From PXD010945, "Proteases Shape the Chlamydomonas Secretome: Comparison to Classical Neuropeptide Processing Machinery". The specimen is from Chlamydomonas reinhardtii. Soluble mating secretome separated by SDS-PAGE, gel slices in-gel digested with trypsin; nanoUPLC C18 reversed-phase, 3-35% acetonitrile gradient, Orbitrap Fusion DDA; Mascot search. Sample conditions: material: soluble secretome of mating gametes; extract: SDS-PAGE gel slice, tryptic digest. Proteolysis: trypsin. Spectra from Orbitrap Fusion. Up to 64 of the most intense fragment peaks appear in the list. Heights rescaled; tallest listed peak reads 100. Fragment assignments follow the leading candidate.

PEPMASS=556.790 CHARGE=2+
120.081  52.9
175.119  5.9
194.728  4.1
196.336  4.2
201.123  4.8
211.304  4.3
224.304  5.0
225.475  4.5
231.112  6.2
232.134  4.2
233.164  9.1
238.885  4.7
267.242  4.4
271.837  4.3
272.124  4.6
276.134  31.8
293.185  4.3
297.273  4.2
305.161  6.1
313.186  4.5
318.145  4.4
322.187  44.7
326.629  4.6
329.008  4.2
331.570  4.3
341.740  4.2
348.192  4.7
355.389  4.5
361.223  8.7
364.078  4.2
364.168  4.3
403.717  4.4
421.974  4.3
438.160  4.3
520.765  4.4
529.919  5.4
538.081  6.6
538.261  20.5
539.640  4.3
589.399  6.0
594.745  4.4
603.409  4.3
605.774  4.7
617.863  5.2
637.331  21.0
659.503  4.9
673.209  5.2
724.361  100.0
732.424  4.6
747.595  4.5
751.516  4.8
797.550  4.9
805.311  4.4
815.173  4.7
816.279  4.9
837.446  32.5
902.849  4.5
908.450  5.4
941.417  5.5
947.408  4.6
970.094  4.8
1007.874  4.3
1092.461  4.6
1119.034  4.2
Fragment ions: y1 175.119 | y2 322.187 | y4 538.261 | y5 637.331 | y6 724.361 | y7 837.446 | b3 276.134 | y2-NH3 305.161 | IS internal 201.123 | FIS internal 348.192 | Imm-F 120.081
Matches:
* AGFISVTDFR, probability 99%
Elemental formula: C51H77N13O15; Calculated monoisotopic mass: 1111.5662 Da; Intensity explained: 56%; Bond coverage: 6 of 9; Taxon: Chlamydomonas reinhardtii; Order not shown by the fragments: A1-F3, T7-D8